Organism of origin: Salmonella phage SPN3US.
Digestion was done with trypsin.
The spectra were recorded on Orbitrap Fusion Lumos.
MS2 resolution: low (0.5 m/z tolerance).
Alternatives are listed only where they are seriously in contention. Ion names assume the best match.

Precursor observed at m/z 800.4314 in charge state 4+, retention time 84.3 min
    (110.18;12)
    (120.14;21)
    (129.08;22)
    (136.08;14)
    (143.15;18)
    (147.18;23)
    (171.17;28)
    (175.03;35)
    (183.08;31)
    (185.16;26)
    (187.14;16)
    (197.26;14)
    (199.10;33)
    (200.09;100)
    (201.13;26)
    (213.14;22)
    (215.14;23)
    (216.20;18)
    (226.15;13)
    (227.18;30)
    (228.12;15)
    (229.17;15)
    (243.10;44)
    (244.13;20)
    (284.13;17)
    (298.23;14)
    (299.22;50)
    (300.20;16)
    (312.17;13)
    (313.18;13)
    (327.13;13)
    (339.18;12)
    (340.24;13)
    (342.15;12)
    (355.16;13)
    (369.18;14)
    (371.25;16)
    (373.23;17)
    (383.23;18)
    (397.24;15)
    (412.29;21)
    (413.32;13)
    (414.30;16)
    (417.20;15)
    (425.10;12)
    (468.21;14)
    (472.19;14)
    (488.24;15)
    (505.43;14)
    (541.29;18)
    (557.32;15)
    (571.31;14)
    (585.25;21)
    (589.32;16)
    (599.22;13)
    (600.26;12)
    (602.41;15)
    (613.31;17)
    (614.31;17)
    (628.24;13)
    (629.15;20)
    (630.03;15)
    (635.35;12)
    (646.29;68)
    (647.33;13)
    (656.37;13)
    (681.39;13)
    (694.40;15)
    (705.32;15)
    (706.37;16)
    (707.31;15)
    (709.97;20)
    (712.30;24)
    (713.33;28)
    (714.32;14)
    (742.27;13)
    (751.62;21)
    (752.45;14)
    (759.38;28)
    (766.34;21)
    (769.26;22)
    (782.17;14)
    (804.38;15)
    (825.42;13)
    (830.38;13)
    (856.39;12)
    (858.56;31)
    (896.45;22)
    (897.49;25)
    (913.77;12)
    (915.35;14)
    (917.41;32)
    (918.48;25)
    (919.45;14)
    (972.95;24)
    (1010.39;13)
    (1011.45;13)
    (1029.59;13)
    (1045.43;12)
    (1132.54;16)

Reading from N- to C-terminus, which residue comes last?
The residue is arginine (R).

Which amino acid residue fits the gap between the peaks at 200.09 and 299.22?
The interval measures 99.13 and matches valine (V), residue mass 99.07.

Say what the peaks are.
y1 = 175.03; y3 = 417.20; y4 = 488.24; y5 = 589.32; y6 = 646.29; y7 = 759.38; y8 = 830.38; y9 = 917.41; y10 = 1045.43; y11 = 1132.54; y16²⁺ = 858.56; y18²⁺ = 972.95; y19²⁺ = 1029.59; b2 = 200.09; b3 = 299.22; b4 = 412.29; b16²⁺ = 856.39; b2-NH3 = 183.08; y5-H2O or b11²⁺ = 571.31; y6+i = 647.33

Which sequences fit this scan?
AQVINTNSLSLLTQNNLNKSQSALGTAIER [confident, 99%]

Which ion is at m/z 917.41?
The peak at m/z 917.41 is assigned to y9, which represents the last 9 residues (SALGTAIER), charge 1+.

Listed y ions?
y1, y3, y4, y5, y6, y7, y8, y9, y10, y11, y16, y18 and y19.